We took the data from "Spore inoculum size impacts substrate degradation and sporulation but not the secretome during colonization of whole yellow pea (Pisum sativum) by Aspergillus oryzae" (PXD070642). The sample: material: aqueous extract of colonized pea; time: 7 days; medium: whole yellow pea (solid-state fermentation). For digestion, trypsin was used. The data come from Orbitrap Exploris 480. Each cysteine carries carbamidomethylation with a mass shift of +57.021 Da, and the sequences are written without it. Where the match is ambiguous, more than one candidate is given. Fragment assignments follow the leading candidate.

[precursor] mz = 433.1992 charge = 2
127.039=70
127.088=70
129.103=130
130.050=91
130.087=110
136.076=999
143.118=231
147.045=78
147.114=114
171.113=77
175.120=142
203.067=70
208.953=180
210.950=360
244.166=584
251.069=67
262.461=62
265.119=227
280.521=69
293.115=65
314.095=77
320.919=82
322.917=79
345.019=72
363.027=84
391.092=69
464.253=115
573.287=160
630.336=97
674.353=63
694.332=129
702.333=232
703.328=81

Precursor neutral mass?
864.384 Da; that is (m/z − 1.00728) times 2.

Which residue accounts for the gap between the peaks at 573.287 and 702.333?
Gap: 129.046 | Match: glutamate (E) | Residue mass: 129.043

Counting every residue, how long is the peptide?
It has 7 residues.

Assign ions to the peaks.
147.114 (y1 +K) | 244.166 (y2 +P) | 573.287 (y5 +DDV) | 702.333 (y6 +E) | 293.115 (b2 +YE) | 129.103 (y1-18) | 130.087 (y1-17) | 265.119 (a2) | 136.076 (imm Y)

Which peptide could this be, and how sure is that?
YEDDVPK (probable)

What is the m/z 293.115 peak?
At m/z 293.115 the ion is b2, which denotes the first 2 residues (YE), charge 1+.

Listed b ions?
b2.